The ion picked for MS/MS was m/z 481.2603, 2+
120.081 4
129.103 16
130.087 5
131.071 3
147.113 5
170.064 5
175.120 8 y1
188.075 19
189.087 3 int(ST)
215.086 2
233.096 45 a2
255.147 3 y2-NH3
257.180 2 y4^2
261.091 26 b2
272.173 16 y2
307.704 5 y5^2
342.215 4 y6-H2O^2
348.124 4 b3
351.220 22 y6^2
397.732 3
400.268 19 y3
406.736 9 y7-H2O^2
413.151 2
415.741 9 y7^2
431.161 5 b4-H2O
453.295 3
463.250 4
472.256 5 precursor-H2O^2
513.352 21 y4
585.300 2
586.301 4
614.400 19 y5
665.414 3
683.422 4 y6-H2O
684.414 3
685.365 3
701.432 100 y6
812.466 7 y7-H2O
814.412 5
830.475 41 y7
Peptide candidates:
1. MESTIKPR	0.99
PTMs: none; Error: -0.2 ppm; Explained intensity: 81%; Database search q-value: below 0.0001; Organism: Homo sapiens; Precursor neutral mass: 960.506 Da; Order not shown by the fragments: none

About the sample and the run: Origin (species): Homo sapiens. Sample conditions: material: stress granule immunoprecipitate; genotype: FUS P525L; treatment: anti-GFP pull-down (GFP-G3BP1); stress: sodium arsenite 0.5 mM. The peptides come from proteins digested with trypsin. Instrument: Orbitrap Exploris 480; fragmentation: HCD.